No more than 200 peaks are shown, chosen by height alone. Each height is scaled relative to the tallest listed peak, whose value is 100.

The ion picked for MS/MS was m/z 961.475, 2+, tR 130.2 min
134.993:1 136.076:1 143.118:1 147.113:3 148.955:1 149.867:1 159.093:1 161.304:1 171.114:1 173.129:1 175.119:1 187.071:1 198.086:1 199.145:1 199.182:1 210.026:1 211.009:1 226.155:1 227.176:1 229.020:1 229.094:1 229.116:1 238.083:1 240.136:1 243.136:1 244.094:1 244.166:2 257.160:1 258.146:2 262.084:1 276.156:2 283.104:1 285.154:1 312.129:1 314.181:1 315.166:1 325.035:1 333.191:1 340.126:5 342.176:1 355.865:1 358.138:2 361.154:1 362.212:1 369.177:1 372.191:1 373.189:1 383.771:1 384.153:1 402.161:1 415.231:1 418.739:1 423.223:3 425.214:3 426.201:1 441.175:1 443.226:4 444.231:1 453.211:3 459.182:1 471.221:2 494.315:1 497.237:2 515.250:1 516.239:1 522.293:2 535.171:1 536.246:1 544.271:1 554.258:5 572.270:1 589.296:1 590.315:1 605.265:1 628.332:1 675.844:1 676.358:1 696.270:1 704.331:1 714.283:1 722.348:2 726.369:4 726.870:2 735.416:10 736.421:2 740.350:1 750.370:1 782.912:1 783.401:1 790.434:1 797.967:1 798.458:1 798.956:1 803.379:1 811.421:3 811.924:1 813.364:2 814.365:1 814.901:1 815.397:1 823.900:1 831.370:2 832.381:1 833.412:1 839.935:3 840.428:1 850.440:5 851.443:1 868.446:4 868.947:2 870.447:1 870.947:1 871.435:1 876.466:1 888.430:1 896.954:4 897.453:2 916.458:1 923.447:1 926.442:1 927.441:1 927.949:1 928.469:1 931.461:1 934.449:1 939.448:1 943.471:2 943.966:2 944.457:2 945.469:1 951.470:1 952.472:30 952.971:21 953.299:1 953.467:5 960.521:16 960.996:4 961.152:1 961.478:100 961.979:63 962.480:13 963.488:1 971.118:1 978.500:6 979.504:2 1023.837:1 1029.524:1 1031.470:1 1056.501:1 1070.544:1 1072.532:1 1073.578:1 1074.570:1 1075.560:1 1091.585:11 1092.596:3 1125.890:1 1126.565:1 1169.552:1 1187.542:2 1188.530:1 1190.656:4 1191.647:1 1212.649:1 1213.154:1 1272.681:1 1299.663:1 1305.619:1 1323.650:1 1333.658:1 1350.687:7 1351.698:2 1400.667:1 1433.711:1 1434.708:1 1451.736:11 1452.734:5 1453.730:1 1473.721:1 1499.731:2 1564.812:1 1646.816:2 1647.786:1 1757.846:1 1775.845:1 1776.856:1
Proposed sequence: EGGGGITC(cam)VLQDGRVFEK (confidence 0.99)
Modified residues: carbamidomethylation on C8; Formula: C81H132N24O28S; Calculated mass: 1920.9364 Da; Matched intensity: 83%; Cleavages seen: 16 of 17; Protein: Oxygen-dependent coproporphyrinogen-III oxidase, mitochondrial (Cpox, P36552); Species: Mus musculus; Measured neutral mass: 1920.935 Da; Order not shown by the fragments: G13-R14
Explained peaks:
143.12: int GI-CO
147.11: y1
171.11: int GI
187.07: b2
229.09: int GGGG
244.09: b3
258.15: y2-H2O
262.08: int TC(cam)
276.16: y2
283.10: b4-H2O
285.15: int GGGI
340.13: b5-H2O
358.14: b5
361.15: int TC(cam)V
373.19: int C(cam)VL
423.22: y3
443.23: a6
444.23: a6 M+1
453.21: b6-H2O
471.22: b6
522.29: y4
544.27: a7
554.26: b7-H2O
572.27: b7
675.84: y11++
714.28: b8-H2O
726.37: y12++
726.87: y12++ M+1
735.42: y6
736.42: y6 M+1
750.37: b15++
782.91: y13++
803.38: a9
811.42: y14++
811.92: y14++ M+1
813.36: b9-H2O
814.37: b9-H2O M+1
814.90: b16-H2O++
815.40: b16-H2O++ M+1
823.90: b16++
831.37: b9
832.38: b9 M+1
833.41: y7-NH3
839.94: y15++
850.44: y7
851.44: y7 M+1
868.45: y16++
868.95: y16++ M+1
888.43: b17++
896.95: y17++
897.45: y17++ M+1
926.44: b10-H2O
927.44: b10-H2O M+1
952.47: prec-H2O++
952.97: prec-H2O++ M+1
953.47: prec-H2O++ M+2
961.48: prec++
961.98: prec++ M+1
962.48: prec++ M+2
978.50: y8
979.50: y8 M+1
1073.58: y9-H2O
1074.57: y9-NH3
1091.59: y9
1092.60: y9 M+1
1187.54: b12
1190.66: y10
1333.66: y11-NH3
1350.69: y11
1351.70: y11 M+1
1400.67: b14
1433.71: y12-H2O
1434.71: y12-H2O M+1
1451.74: y12
1452.73: y12 M+1
1453.73: y12 M+2
1499.73: b15
1564.81: y13
1646.82: b16
1757.85: b17-H2O
1775.85: b17
1776.86: b17 M+1

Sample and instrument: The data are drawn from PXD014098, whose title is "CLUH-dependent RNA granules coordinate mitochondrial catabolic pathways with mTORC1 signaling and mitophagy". The biological material was derived from Mus musculus. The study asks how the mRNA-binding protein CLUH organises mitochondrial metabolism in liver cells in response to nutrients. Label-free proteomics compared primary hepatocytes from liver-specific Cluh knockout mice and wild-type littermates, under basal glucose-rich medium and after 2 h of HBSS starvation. Experimental condition: material: primary hepatocytes; genotype: liver-specific Cluh knockout. Enzyme: trypsin. Spectra were recorded on Q Exactive using HCD fragmentation.